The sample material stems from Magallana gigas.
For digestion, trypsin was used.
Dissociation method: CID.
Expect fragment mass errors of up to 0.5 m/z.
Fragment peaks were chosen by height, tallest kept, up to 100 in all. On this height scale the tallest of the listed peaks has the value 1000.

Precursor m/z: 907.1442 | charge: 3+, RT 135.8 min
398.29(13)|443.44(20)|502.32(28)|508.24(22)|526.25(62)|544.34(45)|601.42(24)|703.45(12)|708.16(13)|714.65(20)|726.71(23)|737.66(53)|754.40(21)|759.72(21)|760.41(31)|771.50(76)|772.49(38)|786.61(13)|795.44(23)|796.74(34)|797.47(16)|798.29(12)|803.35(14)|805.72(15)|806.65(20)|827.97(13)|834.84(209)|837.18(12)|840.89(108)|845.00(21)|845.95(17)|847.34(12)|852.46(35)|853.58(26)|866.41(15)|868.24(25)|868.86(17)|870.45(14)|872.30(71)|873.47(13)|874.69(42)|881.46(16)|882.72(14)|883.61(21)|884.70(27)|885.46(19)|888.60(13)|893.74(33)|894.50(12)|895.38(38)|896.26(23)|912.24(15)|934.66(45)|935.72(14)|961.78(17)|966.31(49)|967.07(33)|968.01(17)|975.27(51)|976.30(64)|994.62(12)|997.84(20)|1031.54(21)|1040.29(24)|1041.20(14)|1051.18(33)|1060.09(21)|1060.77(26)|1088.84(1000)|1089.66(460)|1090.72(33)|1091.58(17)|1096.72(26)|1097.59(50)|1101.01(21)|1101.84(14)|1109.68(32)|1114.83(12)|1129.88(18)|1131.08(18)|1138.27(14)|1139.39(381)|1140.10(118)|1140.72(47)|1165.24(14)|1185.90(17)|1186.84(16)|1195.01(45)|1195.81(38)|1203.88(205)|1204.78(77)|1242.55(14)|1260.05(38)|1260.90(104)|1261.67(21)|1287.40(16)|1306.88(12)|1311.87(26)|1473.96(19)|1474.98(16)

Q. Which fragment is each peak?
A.
| m/z | ion |
|---|---|
| 502.32 | y5 |
| 601.42 | y6 +V |
| 714.65 | y7 +I |
| 771.50 | y8 +G |
| 934.66 | y9 +Y |
| 737.66 | y14 2+ |
| 1040.29 | y19 2+ |
| 1088.84 | y20 2+ +P |
| 1139.39 | y21 2+ +T |
| 1203.88 | y22 2+ +E |
| 840.89 | y23 3+ +L |
| 544.34 | b5 |
| 1060.09 | b19 2+ |
| 526.25 | b5-H2O |
| 834.84 | y23-H2O 3+ or y23-NH3 3+ |
| 935.72 | y9 M+1 |

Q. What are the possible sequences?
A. VTLETPEEPIHPAEELYGIVGANLK [99%]

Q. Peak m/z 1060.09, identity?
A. That peak, m/z 1060.09, is b19 2+: the first 19 residues (VTLETPEEPIHPAEELYGI), charge 2+.